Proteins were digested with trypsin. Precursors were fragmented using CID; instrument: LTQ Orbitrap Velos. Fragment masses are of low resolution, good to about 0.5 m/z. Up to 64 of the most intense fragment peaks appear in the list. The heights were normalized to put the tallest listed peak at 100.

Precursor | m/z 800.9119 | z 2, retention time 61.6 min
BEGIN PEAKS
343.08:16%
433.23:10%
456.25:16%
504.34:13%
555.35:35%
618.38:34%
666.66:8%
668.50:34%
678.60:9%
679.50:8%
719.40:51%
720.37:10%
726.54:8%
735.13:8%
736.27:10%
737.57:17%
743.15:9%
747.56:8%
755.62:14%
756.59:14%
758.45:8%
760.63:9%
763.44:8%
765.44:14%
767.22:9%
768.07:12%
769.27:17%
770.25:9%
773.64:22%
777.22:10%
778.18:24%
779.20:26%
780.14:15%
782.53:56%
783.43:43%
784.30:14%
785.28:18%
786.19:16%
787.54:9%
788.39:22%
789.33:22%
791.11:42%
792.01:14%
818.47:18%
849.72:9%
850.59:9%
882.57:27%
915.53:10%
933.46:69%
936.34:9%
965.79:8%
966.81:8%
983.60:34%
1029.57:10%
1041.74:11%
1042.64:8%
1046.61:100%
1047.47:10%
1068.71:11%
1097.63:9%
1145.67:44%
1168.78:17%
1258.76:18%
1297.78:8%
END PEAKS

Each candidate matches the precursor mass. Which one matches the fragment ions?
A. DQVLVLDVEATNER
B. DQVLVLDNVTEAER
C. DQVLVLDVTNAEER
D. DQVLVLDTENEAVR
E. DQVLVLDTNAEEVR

C.

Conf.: near certain
Fragment assignments: 433.23 is y3, 504.34 is y4, 618.38 is y5, 719.40 is y6, 818.47 is y7, 933.46 is y8, 1046.61 is y9, 1145.67 is y10, 1258.76 is y11, 343.08 is b3, 456.25 is b4, 555.35 is b5, 668.50 is b6, 882.57 is b8, 983.60 is b9, 1097.63 is b10, 1168.78 is b11, 1297.78 is b12, 915.53 is y8-18, 1029.57 is y9-17, 765.44 is b7-18, 720.37 is y6 isotope, 1047.47 is y9 isotope